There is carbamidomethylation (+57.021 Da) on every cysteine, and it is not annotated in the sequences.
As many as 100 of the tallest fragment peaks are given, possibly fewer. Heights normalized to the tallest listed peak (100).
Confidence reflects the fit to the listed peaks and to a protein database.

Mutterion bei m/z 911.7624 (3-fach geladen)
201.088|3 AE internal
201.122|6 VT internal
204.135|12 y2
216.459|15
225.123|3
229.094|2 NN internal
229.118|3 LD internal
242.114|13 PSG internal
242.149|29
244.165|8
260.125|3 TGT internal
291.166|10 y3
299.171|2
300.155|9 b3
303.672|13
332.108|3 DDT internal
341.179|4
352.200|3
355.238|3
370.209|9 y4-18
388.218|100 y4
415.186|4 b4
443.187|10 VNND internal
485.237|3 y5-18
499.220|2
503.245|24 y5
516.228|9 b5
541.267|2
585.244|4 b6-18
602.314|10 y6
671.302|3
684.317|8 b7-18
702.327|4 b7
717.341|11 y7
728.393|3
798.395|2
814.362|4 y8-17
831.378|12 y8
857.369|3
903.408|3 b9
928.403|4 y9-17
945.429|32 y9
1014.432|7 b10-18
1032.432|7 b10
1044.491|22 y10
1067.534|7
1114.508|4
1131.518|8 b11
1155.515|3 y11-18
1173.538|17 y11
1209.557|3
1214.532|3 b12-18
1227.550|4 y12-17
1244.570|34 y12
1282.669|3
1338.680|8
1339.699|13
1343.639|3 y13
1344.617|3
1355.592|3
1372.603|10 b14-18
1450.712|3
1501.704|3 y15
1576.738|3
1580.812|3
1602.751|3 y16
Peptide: ALDDTSVNSEVTGTVAEVNNDVDPSGK - 0.99
Modified residues: none | Error: +1.1 ppm | Intensity explained: 74% | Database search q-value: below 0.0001 | Species: Streptococcus mutans | Measured neutral mass: 2732.265 Da | Residues the ladder does not order: A1-D3, S6-V7, N8-S9, G13-T14, G26-K27

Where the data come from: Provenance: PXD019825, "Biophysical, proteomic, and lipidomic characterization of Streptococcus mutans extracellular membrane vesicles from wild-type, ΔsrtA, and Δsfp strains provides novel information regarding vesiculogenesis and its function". The sample comes from Streptococcus mutans serotype C. Sample conditions: material: cytoplasmic membrane; medium: Terleckyj defined medium; genotype: wild type. Proteins were proteolysed with trypsin. Spectrometer: Q Exactive HF.